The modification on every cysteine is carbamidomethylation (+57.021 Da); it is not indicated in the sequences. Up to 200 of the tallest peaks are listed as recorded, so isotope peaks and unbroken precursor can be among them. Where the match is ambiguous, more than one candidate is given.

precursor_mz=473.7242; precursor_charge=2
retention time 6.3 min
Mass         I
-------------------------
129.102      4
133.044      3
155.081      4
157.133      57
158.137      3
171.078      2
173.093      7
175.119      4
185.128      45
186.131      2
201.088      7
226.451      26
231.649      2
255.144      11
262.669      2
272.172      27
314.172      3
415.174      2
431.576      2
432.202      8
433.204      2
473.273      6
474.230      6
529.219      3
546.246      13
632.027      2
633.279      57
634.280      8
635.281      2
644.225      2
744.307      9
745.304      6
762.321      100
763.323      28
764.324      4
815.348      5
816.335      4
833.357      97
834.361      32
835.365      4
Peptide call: IAESNCPR (99%)
Molecular formula: C37H63N13O14S | Monoisotopic mass: 945.4338 Da | Mass error: +0.0 ppm | Matched intensity: 90% | Organism: Homo sapiens | Precursor neutral mass: 945.434 Da | Cleavage: one end was not made by the enzyme | Stretches of unproven order: none
Peak labels:
175.119,y1 +R
272.172,y2 +P
432.202,y3 +C
546.246,y4 +N
633.279,y5 +S
762.321,y6 +E
833.357,y7 +A
185.128,b2 +IA
314.172,b3 +E
255.144,y2-NH3
415.174,y3-NH3
529.219,y4-NH3
744.307,y6-H2O
815.348,y7-H2O
816.335,y7-NH3
157.133,a2
173.093,int(AE-CO)
201.088,int(AE)
133.044,imm. C(cam)
158.137,a2 iso1
186.131,b2 iso1
433.204,y3 iso1
634.280,y5 iso1
635.281,y5 iso2
745.304,y6-H2O iso1
763.323,y6 iso1
764.324,y6 iso2
834.361,y7 iso1
835.365,y7 iso2

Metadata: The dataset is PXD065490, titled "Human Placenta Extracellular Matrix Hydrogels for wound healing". Sample source (organism): Homo sapiens. The sample: material: decellularized placental extracellular matrix. Protein cleavage by trypsin. Mass spectrometer used: Orbitrap Exploris 480.